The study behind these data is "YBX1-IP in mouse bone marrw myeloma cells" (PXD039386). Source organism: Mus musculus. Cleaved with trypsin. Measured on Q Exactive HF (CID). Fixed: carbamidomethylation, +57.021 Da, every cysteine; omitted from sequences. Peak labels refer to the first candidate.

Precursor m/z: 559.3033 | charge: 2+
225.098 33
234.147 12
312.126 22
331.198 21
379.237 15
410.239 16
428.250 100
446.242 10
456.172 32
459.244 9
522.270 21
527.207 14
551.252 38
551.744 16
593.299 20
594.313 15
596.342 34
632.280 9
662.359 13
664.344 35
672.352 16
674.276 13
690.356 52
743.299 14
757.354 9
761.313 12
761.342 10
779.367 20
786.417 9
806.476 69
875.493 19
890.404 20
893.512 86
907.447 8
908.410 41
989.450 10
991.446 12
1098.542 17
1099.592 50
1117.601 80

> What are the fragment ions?
234.15: y2
331.20: y3
428.25: y4
596.34: y6
806.48: y8
893.51: y9
225.10: b2
312.13: b3
522.27: b5
690.36: b7
410.24: y4-18
875.49: y9-18
672.35: b7-18
662.36: a7
1117.60: parent
379.24: internal PLPA

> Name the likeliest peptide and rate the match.
SHSPLPAPPSK
Certainty: 99%

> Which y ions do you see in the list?
y2, y3, y4, y6, y8 and y9.

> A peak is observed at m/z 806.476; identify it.
Assignment for m/z 806.476: y8, i.e. the last 8 residues (PLPAPPSK), charge 1+.

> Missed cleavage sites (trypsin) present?
Zero missed sites.